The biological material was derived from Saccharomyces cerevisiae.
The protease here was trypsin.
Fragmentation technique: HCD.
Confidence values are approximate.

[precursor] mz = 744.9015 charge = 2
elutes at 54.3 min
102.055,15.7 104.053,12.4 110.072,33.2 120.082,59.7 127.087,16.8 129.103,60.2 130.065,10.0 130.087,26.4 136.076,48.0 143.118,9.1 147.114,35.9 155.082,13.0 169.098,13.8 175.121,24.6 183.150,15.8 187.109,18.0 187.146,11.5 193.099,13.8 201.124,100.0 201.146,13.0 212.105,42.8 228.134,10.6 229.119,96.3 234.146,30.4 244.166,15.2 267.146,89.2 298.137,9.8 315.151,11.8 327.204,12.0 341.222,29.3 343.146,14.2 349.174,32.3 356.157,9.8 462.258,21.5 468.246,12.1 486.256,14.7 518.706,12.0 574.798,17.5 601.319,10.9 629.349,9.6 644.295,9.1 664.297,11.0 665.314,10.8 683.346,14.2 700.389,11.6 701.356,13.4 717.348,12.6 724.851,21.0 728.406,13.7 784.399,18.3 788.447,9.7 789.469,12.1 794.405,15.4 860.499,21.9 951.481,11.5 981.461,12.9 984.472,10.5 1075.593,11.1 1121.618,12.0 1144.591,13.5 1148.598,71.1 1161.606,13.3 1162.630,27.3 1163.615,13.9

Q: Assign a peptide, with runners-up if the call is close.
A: DLVSNTAINVLN(deam)SK
Match confidence: 0.99
Alternative assignments: none found

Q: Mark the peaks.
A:
- 147.114: y1
- 234.146: y2
- 349.174: y3
- 462.258: y4
- 788.447: y7
- 1161.606: y11
- 229.119: b2
- 701.356: b7
- 129.103: y1-H2O
- 130.087: y1-NH3
- 1144.591: y11-NH3
- 683.346: b7-H2O
- 201.124: a2
- 327.204: internal-INV

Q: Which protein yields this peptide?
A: Dynamin-like GTPase MGM1, mitochondrial (MGM1, P32266), residues 652 to 665.

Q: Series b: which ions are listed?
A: b2 and b7.

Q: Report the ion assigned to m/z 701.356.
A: For m/z 701.356, the assignment is b7: the first 7 residues (DLVSNTA), charge 1+.

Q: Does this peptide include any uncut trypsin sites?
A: None.